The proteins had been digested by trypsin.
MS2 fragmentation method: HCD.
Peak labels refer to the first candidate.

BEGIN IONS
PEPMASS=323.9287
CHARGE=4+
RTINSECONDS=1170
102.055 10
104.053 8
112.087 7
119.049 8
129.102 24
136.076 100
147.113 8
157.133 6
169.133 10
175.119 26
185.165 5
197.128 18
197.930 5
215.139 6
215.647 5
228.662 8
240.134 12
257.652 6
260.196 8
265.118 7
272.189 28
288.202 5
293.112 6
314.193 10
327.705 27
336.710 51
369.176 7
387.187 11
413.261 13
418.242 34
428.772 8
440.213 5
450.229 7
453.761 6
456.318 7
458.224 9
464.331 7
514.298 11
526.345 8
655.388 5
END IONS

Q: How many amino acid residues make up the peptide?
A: Peptide length = 10 residues.

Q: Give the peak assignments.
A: 175.12 -> y1+, 215.65 -> y3++, 272.19 -> y4++, 336.71 -> y5++, 418.24 -> y6++, 453.76 -> y7++, 387.19 -> b3+, 458.22 -> b4+, 314.19 -> y2-NH3+, 413.26 -> y3-NH3+, 526.35 -> y4-NH3+, 655.39 -> y5-NH3+, 327.71 -> y5-H2O++, 240.13 -> b2-H2O+, 369.18 -> b3-H2O+, 440.21 -> b4-H2O+, 265.12 -> internal-YE-CO, 293.11 -> internal-YE, 102.06 -> imm E, 112.09 -> imm R-NH3, 136.08 -> imm Y

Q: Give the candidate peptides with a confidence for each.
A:
1. KEEAYELVRR - confident

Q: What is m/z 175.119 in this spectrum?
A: Peak at m/z 175.119, assigned y1+: the last residue (R), charge 1+.

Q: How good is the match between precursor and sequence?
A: The theoretical value, m/z 323.9294, yields a relative error of -2.1 ppm.

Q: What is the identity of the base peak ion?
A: Ion imm Y is the peak at m/z 136.076: the immonium ion of tyrosine.

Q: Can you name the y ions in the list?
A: y1, y3, y4, y5, y6 and y7.